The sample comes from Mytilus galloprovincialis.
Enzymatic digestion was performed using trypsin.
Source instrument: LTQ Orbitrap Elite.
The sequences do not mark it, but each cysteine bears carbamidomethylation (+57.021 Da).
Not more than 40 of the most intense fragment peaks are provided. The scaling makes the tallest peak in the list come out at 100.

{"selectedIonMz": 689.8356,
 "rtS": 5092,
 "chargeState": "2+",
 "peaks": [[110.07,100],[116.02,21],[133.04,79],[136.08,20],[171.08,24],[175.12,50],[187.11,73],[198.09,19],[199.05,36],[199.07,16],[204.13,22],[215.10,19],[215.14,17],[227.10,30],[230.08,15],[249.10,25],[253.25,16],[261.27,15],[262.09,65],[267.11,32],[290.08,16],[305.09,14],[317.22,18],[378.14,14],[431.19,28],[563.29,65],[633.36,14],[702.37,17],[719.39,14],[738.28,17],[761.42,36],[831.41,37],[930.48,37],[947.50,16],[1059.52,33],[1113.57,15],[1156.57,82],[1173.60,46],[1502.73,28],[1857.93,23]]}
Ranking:
1. DVSGCVGASASALGK (confidence 90%)
Mods: only the fixed ones
Molecular formula: C55H95N17O22S
Matched intensity: 23%
Bonds covered: 5 of 14
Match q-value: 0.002
Precursor neutral mass: 1377.657 Da
Order taken from the database: D1-V2, S3-V6, G7-A8, S9-A12, G14-K15
Annotated peaks:
- Imm-C(cam), 133.04
- a2, 187.11
- y9, 761.42
- y12-H2O, 1059.52
- y2, 204.13
- b2, 215.10
- y3, 317.22
- y7, 633.36